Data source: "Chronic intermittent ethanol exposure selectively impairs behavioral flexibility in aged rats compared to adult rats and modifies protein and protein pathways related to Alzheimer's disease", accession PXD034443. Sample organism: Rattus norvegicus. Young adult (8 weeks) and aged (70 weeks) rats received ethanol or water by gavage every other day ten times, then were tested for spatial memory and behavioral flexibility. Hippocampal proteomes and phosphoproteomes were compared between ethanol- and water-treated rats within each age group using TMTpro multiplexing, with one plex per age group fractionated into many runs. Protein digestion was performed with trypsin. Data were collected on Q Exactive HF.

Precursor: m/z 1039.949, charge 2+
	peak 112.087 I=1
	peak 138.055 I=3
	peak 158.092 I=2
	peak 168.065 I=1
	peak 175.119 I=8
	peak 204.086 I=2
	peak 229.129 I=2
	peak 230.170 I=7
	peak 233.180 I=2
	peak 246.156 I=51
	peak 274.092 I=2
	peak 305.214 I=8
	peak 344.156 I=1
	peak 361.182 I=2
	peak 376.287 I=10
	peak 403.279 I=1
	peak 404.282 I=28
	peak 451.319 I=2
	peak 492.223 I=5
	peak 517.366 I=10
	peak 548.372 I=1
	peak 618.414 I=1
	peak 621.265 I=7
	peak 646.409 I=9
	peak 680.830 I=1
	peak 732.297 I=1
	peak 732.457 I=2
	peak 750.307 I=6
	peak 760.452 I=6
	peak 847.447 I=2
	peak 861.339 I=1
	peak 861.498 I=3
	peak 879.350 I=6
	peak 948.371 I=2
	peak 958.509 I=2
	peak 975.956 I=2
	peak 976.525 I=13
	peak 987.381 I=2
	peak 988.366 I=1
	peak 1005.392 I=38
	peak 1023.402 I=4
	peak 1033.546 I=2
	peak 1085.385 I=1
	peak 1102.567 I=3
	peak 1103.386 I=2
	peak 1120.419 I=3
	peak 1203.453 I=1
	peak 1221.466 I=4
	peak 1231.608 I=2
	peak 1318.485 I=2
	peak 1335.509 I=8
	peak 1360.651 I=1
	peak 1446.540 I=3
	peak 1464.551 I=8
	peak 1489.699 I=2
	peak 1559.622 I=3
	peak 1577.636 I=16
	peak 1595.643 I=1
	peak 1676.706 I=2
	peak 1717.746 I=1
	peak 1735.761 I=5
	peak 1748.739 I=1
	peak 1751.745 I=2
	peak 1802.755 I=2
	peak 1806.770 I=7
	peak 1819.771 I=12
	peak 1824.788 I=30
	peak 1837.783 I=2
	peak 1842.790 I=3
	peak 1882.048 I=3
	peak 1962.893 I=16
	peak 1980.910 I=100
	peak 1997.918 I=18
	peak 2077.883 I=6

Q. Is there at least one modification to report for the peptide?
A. Yes, this peptide has a TMTpro tag on the N-terminus and phosphorylation on S8.

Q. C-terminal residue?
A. Arginine, written R.

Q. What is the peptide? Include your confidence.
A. (+304.21)-VIENTDGS(+79.97)EEEMDAR [confident, 99%]

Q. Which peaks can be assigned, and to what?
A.
y2+	246.156
y9-H3PO4+	1005.392
b1+	404.282
y14-H3PO4+	1577.636
b6+	976.525
b2+	517.366
a1+	376.287
b3+	646.409
y1+	175.119
y12-H3PO4+	1335.509
y13-H3PO4+	1464.551
tag ion	305.214
y5+	621.265
y6+	750.307
b4+	760.452
y7+	879.350
b13-H3PO4+	1735.761
y4+	492.223
y11-H3PO4+	1221.466
y10-H3PO4+	1120.419
b8-H3PO4+	1102.567
b5+	861.498
b9-H3PO4+	1231.608
y3+	361.182
y8-H3PO4+	948.371
b7+	1033.546
y1-NH3+	158.092
b6-H2O+	958.509
y2-NH3+	229.129
b11-H3PO4+	1489.699
a4+	732.457
b10-H3PO4+	1360.651
y7-H2O+	861.339
y6-H2O+	732.297
a3+	618.414
y3-NH3+	344.156
immonium R-NH3	112.087

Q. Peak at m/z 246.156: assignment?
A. mz=246.156; ion=y2+; description=the last 2 residues (AR), charge 1+

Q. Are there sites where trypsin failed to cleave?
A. Zero.